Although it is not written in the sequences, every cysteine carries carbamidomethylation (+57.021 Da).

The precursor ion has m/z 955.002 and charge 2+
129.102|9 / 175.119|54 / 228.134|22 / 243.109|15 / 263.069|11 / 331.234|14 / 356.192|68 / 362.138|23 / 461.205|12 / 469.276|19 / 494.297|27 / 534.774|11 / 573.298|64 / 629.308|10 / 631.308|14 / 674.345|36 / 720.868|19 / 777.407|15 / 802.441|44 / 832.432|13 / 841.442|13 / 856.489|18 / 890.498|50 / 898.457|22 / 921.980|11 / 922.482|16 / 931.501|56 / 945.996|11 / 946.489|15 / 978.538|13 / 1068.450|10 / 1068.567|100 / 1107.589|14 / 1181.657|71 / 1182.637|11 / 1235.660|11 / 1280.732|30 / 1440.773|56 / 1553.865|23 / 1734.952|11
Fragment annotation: 356.192 = b3 | 573.298 = y5 | 175.119 = y1 | 802.441 = y7 | 674.345 = y6 | 228.134 = b2 | 898.457 = y15^2 | 720.868 = y12^2 | 469.276 = b4 | 243.109 = internal NQ | 946.489 = precursor-NH3^2 | 777.407 = y13^2 | 841.442 = y14^2 | 832.432 = y14-H2O^2 | 1235.660 = b10 | 945.996 = precursor-H2O^2 | 534.774 = y9^2 | 629.308 = b5
Sequence: LNQLCVLHEKTPVSDR - 99%
PTMs: only the fixed ones; Formula: C81H137N25O26S; Explained intensity: 44%; Bonds covered: 10 of 15; Precursor neutral mass: 1907.989 Da

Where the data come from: The sample was prepared from Homo sapiens. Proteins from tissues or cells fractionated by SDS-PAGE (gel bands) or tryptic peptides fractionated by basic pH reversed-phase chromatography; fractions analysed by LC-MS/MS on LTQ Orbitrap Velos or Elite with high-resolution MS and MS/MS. Conditions of this sample: clinical group: histologically normal; time: fetal; material: gut; extract: basic reversed-phase peptide fractionation; method: basic reversed-phase fractionation, LTQ Orbitrap Elite; fraction: 12. Frag. method: HCD.